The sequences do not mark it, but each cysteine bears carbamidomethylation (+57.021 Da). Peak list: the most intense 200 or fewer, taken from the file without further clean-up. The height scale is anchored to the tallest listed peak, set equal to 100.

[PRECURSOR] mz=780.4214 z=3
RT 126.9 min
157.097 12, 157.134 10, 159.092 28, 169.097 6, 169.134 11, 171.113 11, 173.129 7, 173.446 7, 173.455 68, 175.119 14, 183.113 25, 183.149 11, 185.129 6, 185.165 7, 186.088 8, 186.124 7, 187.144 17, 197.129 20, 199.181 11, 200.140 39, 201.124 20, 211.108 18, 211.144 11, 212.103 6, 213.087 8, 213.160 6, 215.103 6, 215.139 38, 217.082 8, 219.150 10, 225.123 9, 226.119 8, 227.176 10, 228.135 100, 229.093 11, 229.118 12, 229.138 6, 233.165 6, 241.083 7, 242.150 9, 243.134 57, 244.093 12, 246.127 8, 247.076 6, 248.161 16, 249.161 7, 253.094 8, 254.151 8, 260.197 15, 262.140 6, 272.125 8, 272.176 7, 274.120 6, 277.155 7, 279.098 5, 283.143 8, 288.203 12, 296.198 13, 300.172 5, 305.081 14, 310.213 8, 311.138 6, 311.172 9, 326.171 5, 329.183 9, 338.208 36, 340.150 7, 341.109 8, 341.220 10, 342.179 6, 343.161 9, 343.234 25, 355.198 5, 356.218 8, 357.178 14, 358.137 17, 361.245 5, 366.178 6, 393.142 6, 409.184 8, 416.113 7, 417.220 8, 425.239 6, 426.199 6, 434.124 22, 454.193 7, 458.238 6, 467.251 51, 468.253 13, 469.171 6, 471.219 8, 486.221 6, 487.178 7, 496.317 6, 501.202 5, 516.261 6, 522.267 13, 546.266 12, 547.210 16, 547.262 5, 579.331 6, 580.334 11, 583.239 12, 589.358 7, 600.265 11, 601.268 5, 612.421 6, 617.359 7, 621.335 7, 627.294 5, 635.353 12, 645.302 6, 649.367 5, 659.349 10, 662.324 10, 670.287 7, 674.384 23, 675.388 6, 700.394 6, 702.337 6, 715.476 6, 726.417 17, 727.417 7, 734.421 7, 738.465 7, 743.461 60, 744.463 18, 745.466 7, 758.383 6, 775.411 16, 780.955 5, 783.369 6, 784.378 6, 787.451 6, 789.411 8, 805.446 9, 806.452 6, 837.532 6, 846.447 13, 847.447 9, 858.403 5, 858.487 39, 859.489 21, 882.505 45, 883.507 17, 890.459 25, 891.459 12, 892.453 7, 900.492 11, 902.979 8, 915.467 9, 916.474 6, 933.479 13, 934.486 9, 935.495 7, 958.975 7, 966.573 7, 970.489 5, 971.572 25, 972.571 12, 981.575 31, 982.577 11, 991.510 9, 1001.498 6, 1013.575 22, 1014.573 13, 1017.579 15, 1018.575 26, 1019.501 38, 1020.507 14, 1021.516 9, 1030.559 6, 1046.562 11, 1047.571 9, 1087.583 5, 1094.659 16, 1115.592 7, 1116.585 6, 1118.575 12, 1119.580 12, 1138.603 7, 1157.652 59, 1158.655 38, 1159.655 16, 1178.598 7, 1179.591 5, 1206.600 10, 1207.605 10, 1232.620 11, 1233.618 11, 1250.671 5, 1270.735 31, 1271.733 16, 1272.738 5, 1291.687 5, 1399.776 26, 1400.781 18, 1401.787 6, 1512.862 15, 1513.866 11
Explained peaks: y3 (343.23), y5 (612.42), y6 (743.46), y7 (858.49), y8 (971.57), y9 (1157.65), y9²⁺ (579.33), y10 (1270.74), y11 (1399.78), y11²⁺ (700.39), y12 (1512.86), b2 (228.14), b3 (341.22), y16-NH3²⁺ (991.51), b2-NH3 (211.11), a2 (200.14), int IPV (310.21), int LEI-H2O (338.21), int LEI (356.22), int NLE (357.18), int ENN (358.14), int NLEN (471.22), int NELE (486.22), int ENNE (487.18), int IDMR (516.26), immonium W (159.09), b2 M+1 (229.14), y6 M+1 (744.46), y6 M+2 (745.47), y7 M+1 (859.49), y8 M+1 (972.57), y9 M+1 (1158.66), y9 M+2 (1159.66), y10 M+1 (1271.73), y10 M+2 (1272.74), y11 M+1 (1400.78), y11 M+2 (1401.79), y12 M+1 (1513.87)
Peptide: INLENNELEIWIDMRIPVK 0.99
Modified residues: none
Elemental formula: C105H171N27O31S
Mass error: +2.9 ppm
Matched intensity: 31%
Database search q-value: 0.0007
Organism: Fusobacterium nucleatum
Order not shown by the fragments: I1-N2, E4-E7, R15-I16, P17-K19

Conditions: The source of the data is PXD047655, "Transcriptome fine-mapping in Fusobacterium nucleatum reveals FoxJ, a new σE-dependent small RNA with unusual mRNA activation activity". Sample organism: Fusobacterium nucleatum subsp. nucleatum ATCC 23726. Experimental condition: strain: ATCC 23726; material: cells; genome: NZ_CP028109.1. Protease for the digest: trypsin. Fragmentation was carried out by HCD, with Orbitrap Fusion as the instrument.